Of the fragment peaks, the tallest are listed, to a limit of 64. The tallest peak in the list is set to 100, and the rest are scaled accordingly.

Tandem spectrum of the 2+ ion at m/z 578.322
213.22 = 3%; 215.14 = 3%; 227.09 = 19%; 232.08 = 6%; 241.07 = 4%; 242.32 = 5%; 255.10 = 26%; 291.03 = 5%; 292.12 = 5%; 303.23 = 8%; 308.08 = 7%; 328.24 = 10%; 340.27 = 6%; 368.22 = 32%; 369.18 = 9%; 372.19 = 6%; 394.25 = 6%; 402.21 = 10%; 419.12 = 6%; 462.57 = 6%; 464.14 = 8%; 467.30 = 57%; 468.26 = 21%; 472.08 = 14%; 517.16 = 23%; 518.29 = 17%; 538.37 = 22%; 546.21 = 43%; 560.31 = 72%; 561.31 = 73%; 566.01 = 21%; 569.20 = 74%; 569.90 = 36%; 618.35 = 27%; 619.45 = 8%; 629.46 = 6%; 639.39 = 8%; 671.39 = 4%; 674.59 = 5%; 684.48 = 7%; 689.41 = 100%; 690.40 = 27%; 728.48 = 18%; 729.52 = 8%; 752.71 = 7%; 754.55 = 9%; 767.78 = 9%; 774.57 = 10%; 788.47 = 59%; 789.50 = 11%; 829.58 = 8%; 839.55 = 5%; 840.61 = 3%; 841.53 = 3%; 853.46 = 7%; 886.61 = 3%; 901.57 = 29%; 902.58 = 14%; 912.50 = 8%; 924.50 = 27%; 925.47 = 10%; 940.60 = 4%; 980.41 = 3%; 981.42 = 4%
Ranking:
#1 (+26)-DILVATDVAGR [80%]
#2 something unlisted [20%]
Precursor neutral mass: 1154.629 Da
Matched peaks:
213.22 = 3% = unknown; 215.14 = 3% = y(2)-NH3; 227.09 = 19% = a(2); 232.08 = 6% = y(2); 241.07 = 4% = unknown; 242.32 = 5% = unknown; 255.10 = 26% = b(2); 291.03 = 5% = unknown; 292.12 = 5% = unknown; 303.23 = 8% = y(3); 308.08 = 7% = unknown; 328.24 = 10% = unknown; 340.27 = 6% = a(3); 368.22 = 32% = b(3); 369.18 = 9% = b(3) M+1; 372.19 = 6% = unknown; 394.25 = 6% = unknown; 402.21 = 10% = y(4); 419.12 = 6% = unknown; 462.57 = 6% = unknown; 464.14 = 8% = unknown; 467.30 = 57% = b(4); 468.26 = 21% = b(4) M+1; 472.08 = 14% = unknown; 517.16 = 23% = y(5); 518.29 = 17% = unknown; 538.37 = 22% = b(5); 546.21 = 43% = unknown; 560.31 = 72% = unknown; 561.31 = 73% = unknown; 566.01 = 21% = unknown; 569.20 = 74% = parent-H2O(2+); 569.90 = 36% = unknown; 618.35 = 27% = y(6); 619.45 = 8% = y(6) M+1; 629.46 = 6% = unknown; 639.39 = 8% = b(6); 671.39 = 4% = y(7)-H2O; 674.59 = 5% = unknown; 684.48 = 7% = unknown; 689.41 = 100% = y(7); 690.40 = 27% = y(7) M+1; 728.48 = 18% = unknown; 729.52 = 8% = unknown; 752.71 = 7% = unknown; 754.55 = 9% = b(7); 767.78 = 9% = unknown; 774.57 = 10% = unknown; 788.47 = 59% = y(8); 789.50 = 11% = y(8) M+1; 829.58 = 8% = unknown; 839.55 = 5% = unknown; 840.61 = 3% = unknown; 841.53 = 3% = unknown; 853.46 = 7% = b(8); 886.61 = 3% = unknown; 901.57 = 29% = y(9); 902.58 = 14% = y(9) M+1; 912.50 = 8% = unknown; 924.50 = 27% = b(9); 925.47 = 10% = b(9) M+1; 940.60 = 4% = unknown; 980.41 = 3% = unknown; 981.42 = 4% = b(10)

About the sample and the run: Sample from Homo sapiens. Experimental condition: strain: MCF-7; material: cells; extract: immunoprecipitate, in-gel trypsin digest. Digestion: trypsin. Fragments were measured at unit resolution, so match them within 0.5 m/z.